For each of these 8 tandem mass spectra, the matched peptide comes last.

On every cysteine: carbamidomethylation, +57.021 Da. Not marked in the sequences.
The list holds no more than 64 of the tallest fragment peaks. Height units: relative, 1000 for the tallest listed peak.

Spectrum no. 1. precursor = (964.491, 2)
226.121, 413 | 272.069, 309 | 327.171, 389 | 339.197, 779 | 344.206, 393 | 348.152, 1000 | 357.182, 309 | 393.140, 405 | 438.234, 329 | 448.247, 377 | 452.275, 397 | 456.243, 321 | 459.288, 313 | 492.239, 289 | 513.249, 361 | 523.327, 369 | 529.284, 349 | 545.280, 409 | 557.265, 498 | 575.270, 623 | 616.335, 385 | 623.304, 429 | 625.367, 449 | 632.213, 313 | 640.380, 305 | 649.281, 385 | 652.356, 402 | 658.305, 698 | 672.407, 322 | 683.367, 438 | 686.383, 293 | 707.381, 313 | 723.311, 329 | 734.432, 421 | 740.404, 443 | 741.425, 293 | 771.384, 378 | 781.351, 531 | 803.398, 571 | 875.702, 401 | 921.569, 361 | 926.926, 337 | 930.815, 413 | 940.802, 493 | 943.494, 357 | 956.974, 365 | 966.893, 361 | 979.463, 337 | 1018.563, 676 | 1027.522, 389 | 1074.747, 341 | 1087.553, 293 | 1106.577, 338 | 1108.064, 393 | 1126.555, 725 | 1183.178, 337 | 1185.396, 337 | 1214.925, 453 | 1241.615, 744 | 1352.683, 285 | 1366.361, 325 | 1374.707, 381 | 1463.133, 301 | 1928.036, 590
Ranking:
1. M[Oxidation]SILNLDPSVALGFFCK (probable, 90%)
Elemental formula: C87H138N20O25S2
Theoretical neutral mass: 1926.9583 Da
Fragment assignments: y(5) 658.305, y(6) 771.384, b(3) 348.152, b(7) 803.398, b(5)-H2O 557.265

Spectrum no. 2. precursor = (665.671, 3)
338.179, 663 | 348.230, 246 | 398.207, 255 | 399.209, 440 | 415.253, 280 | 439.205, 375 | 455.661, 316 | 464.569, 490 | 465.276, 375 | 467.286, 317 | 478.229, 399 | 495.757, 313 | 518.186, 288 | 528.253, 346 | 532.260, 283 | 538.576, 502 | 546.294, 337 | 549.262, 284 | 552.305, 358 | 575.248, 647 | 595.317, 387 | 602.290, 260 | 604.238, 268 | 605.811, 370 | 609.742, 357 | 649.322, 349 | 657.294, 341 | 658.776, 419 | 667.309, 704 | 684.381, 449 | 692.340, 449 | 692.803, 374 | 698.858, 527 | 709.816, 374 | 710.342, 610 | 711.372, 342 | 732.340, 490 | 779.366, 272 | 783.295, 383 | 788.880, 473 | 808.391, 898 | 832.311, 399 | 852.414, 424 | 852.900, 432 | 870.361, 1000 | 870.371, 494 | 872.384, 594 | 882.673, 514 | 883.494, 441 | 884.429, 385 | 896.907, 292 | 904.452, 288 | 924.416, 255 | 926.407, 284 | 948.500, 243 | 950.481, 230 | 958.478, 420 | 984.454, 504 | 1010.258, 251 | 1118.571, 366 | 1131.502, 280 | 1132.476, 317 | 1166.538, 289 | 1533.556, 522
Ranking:
1. STLLHFLAEICDEKYR (probable, 90%)
Elemental formula: C89H139N23O27S
Theoretical neutral mass: 1993.9931 Da
From protein: Protein diaphanous homolog 2 (Diaph2, O70566)
Fragment assignments: y(2) 338.179, y(4) 595.317, y(5) 710.342, y(6) 870.371, b(4) 415.253, b(5) 552.305, b(8) 883.494, y(5)-H2O 692.340

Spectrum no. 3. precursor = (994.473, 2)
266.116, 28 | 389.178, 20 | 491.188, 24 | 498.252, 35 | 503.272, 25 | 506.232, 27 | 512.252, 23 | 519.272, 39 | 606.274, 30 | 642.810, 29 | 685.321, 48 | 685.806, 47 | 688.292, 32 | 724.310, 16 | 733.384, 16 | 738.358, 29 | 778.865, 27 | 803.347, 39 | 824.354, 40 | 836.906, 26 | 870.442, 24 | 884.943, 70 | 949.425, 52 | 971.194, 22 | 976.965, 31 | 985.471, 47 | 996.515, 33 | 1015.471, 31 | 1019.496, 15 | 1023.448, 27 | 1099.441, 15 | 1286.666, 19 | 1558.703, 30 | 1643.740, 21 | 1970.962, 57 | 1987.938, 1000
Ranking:
1. DSIGMTVHQGTENVSSTPK (probable, 90%)
Elemental formula: C81H134N24O32S
Theoretical neutral mass: 1986.9317 Da
From protein: SPATA31 subfamily H member 1 (Spata31h1, A0A1W2P6U8)
Fragment assignments: y(5) 519.272, y(10) 1019.496, y(12)(2+) 642.810, y(16)(2+) 836.906, b(13)(2+) 685.806, b(15)(2+) 778.865, b(16) 1643.740, y(17)-NH3(2+) 884.943, precursor-H2O(2+) 985.471, precursor 1987.938

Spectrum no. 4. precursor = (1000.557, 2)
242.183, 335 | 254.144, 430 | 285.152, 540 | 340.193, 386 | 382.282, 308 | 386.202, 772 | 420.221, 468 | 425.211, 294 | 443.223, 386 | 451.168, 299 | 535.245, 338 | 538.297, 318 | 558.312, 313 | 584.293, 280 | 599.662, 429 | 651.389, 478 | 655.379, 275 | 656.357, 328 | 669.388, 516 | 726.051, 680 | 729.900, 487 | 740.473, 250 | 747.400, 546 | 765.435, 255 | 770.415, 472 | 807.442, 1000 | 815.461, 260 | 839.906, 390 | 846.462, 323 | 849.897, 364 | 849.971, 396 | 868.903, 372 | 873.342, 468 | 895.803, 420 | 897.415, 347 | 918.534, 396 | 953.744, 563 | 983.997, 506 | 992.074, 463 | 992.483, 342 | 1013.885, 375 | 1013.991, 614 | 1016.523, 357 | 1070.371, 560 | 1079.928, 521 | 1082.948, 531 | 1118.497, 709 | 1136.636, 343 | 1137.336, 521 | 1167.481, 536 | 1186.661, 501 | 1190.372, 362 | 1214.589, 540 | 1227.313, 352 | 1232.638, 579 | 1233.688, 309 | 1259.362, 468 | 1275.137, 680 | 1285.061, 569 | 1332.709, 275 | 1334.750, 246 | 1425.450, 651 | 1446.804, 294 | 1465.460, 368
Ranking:
1. GGGLTGLLVGTLDVVLDSSAR (probable, 90%)
Elemental formula: C86H150N24O30
Theoretical neutral mass: 1999.0950 Da
From protein: TBC1 domain family member 9B (Tbc1d9b, Q5SVR0)
Fragment assignments: y(4) 420.221, y(5) 535.245, y(7) 747.400, y(8) 846.462, y(12) 1232.638, b(4) 285.152, b(5) 386.202, b(6) 443.223, b(8) 669.388, y(17)-NH3(2+) 849.971, b(6)-H2O 425.211, b(7)-H2O 538.297, b(8)-H2O 651.389, b(13)-H2O 1136.636, b(15)-H2O 1334.750

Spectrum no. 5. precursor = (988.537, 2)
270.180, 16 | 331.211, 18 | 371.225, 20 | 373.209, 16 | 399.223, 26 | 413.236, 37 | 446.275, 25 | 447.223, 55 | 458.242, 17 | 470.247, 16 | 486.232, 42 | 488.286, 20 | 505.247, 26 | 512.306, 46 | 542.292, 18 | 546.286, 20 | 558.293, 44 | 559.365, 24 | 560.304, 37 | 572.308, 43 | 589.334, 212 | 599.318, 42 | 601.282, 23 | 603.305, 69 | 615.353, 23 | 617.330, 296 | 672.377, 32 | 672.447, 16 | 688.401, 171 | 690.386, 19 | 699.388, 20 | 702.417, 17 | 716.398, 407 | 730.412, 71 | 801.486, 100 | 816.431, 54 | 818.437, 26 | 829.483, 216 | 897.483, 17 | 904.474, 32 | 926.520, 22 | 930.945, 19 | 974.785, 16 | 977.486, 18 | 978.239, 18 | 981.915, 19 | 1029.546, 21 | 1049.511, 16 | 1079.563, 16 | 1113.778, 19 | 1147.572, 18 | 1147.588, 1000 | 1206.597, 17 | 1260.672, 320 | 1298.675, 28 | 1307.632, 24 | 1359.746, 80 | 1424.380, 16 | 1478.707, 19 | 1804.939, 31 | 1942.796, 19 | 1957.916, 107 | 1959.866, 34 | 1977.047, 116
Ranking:
1. GFLEGLVLPFSGAASAQGVR (probable, 90%)
Elemental formula: C90H142N24O26
Theoretical neutral mass: 1975.0527 Da
From protein: Collagen alpha-1(VII) chain (Col7a1, Q63870)
Fragment assignments: y(3) 331.211, y(9) 816.431, y(12) 1147.588, y(13) 1260.672, b(4) 447.223, b(6) 617.330, b(7) 716.398, b(8) 829.483, b(14) 1359.746, b(5)-H2O 486.232, b(6)-H2O 599.318, a(6) 589.334, a(7) 688.401, a(8) 801.486, internal GLV 270.180, internal EGLV 399.223

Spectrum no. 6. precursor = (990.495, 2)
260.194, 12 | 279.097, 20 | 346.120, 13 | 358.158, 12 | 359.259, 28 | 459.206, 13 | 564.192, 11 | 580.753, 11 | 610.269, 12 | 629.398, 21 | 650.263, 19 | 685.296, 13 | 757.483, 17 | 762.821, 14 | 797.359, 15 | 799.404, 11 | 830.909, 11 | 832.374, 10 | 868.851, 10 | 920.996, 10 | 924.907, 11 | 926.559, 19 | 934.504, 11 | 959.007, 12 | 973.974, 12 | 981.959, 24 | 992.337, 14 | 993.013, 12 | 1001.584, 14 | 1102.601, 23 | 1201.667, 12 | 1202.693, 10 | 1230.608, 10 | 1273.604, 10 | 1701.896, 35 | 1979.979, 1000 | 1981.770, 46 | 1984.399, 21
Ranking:
1. DYIEEEVTDEKGNVVLK (probable, 90%)
Elemental formula: C86H138N20O33
Theoretical neutral mass: 1978.9735 Da
From protein: Rab3 GTPase-activating protein catalytic subunit (Rab3gap1, Q80UJ7)
Fragment assignments: y(2) 260.194, y(3) 359.259, y(6) 629.398, y(7) 757.483, y(10) 1102.601, y(11) 1201.667, y(15) 1701.896, b(2) 279.097, b(5) 650.263, precursor-NH3(2+) 981.959

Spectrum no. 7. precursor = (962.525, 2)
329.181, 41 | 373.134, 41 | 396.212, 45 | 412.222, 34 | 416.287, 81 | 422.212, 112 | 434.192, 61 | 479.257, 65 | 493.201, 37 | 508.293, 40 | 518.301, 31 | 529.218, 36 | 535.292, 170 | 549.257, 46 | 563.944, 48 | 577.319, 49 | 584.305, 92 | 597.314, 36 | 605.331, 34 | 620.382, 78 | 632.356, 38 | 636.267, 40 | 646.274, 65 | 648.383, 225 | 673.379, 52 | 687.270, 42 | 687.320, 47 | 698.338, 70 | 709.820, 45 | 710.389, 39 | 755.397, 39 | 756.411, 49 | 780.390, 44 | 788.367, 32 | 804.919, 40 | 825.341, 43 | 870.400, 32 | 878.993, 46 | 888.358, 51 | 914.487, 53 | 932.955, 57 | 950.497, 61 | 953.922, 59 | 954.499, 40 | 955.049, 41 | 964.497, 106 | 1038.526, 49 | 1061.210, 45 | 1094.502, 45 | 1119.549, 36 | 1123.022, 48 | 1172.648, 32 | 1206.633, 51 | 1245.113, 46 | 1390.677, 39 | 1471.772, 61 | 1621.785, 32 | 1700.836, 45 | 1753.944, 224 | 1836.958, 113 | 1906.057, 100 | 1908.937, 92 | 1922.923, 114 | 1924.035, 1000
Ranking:
1. VAHNILSGASWVSWGLVK (probable, 90%)
Elemental formula: C90H138N24O23
Theoretical neutral mass: 1923.0367 Da
From protein: Spartin (Spart, Q8R1X6)
Fragment assignments: y(4) 416.287, y(16) 1753.944, b(4) 422.212, b(5) 535.292, b(6) 648.383, b(10) 950.497, b(11)-NH3 1119.549, a(6) 620.382, precursor 1924.035

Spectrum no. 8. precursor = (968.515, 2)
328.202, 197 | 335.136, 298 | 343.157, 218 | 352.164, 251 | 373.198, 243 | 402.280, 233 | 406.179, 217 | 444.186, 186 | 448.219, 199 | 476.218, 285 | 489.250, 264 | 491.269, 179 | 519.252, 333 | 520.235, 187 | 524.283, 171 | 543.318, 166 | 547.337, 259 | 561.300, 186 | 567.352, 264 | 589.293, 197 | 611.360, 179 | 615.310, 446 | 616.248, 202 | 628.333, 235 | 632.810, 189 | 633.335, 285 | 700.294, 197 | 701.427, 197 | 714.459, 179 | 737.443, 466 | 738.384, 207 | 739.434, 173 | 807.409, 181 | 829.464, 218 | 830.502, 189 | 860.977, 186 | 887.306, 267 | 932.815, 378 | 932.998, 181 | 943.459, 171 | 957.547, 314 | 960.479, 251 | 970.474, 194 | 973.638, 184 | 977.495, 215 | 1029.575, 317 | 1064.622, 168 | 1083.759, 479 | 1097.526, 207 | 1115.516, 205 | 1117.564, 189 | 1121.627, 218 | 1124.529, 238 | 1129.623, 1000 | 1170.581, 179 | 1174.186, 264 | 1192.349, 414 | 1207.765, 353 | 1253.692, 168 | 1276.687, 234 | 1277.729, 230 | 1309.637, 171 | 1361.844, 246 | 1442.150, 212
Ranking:
1. AAFGEALFTAQDEALLLR (probable, 90%)
Elemental formula: C88H138N22O27
Theoretical neutral mass: 1935.0102 Da
From protein: AP-5 complex subunit beta-1 (Ap5b1, Q3TAP4)
Fragment assignments: y(6) 714.459, y(7) 829.464, y(8) 957.547, y(10) 1129.623, y(11) 1276.687, y(17)(2+) 932.998, b(5) 476.218, b(8) 807.409, a(5) 448.219

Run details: In terms of species, the sample is from Mus musculus. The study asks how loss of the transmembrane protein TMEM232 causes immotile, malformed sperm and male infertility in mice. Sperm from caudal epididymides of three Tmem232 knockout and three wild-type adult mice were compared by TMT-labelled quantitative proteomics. Protein digestion was performed with trypsin. Data were collected on timsTOF Pro. These are deconvoluted peaks, so an ion of higher charge, the precursor included, can appear at its 1+ m/z.